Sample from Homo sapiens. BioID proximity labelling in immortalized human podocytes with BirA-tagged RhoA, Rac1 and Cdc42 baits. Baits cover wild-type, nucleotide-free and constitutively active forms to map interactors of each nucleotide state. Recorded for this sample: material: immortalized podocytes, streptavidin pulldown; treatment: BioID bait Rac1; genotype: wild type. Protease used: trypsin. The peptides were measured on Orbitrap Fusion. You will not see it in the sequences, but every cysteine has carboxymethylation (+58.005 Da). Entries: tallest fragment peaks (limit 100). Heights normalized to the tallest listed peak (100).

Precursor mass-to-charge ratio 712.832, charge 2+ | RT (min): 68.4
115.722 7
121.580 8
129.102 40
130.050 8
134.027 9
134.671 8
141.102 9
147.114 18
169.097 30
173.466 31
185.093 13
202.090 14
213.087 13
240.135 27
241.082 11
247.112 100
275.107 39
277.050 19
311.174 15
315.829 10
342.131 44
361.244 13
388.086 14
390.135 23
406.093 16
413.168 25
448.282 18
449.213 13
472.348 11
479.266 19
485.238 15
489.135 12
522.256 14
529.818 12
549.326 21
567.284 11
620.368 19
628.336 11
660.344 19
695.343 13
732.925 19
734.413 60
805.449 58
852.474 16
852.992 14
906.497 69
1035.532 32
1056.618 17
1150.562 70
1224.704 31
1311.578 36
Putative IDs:
  ICDETANATSTLK (0.99)
Mods: only the fixed ones | Theoretical neutral mass: 1423.6501 Da | Bond coverage: 11 of 12 | Protein match: Transcription termination factor 1 (TTF1, Q15361) | Precursor neutral mass: 1423.649 Da | Order not shown by the fragments: T11-L12
Assignments: 129.102 = y1-H2O; 147.114 = y1; 247.112 = a2; 275.107 = b2; 277.050 = int CD; 361.244 = y3; 388.086 = int CDE-H2O; 390.135 = b3; 406.093 = int CDE; 448.282 = y4; 549.326 = y5; 567.284 = y11-NH3^2; 620.368 = y6; 734.413 = y7; 805.449 = y8; 906.497 = y9; 1035.532 = y10; 1150.562 = y11; 1311.578 = y12